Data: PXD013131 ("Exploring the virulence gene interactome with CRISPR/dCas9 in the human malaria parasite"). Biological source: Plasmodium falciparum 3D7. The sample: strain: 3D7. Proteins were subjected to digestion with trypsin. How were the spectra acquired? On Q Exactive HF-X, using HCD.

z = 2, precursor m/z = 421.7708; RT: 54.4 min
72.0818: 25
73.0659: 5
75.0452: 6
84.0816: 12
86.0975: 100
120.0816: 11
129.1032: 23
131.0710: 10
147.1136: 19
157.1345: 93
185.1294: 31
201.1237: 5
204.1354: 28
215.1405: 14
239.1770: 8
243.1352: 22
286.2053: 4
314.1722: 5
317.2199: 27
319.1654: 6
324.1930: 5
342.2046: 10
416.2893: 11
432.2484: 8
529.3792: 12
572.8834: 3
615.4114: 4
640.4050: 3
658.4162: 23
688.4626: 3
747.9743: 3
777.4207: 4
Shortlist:
1. ALELVLGK | almost certain, 99%
Theoretical neutral mass: 841.5273 Da | Matched intensity: 85% | Bond coverage: 6 of 7 | Taxon: Plasmodium falciparum | Precursor neutral mass: 841.527 Da
Peak assignments: Imm-L/I at 86.0975, a2 at 157.1345, b2 at 185.1294, y2 at 204.1354, y3 at 317.2199, Imm-V at 72.0818, y6 at 658.4162, y1-H2O at 129.1032, internal LE at 243.1352, y1 at 147.1136, internal LE-CO at 215.1405, y5 at 529.3792, Imm-K-NH3 at 84.0816, y4 at 416.2893, internal ELV at 342.2046, internal ELV-H2O at 324.1930, b3 at 314.1722, y6-H2O at 640.4050